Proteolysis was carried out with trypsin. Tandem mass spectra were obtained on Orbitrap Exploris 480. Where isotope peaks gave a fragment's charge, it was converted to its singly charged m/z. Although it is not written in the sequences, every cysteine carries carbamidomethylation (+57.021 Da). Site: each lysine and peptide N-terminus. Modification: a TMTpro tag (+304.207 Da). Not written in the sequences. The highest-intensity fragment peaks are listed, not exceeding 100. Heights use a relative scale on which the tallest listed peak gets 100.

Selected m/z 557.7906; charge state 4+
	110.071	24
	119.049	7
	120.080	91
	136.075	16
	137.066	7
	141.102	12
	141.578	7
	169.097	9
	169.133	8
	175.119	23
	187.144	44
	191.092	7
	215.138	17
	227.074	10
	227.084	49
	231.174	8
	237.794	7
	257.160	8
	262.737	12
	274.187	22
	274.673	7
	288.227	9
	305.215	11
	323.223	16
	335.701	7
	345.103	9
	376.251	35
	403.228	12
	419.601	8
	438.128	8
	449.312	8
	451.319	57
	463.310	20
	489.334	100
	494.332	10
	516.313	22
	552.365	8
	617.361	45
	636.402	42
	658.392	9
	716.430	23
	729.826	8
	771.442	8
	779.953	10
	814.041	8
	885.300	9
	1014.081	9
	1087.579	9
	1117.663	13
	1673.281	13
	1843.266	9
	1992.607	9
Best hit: ALFCCATPATDVTIEVR
Match probability: 0.99
Formula: C90[13C]7H159N23[15N]2O30S2; Precursor error: +1.4 ppm; Intensity explained: 54%; Backbone bonds with an ion: 9 of 16; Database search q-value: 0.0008; Stretches of unproven order: C4-D11
Annotation: [(489.334, "b2"), (120.080, "imm. F"), (617.361, "y5"), (187.144, "internal-TI-CO"), (636.402, "b3"), (376.251, "b1"), (175.119, "y1"), (716.430, "y6"), (274.187, "y2"), (516.313, "y4"), (215.138, "internal-TI"), (141.102, "internal-PA-CO"), (403.228, "y3"), (305.215, "intact tag"), (169.097, "internal-PA"), (257.160, "y2-NH3")]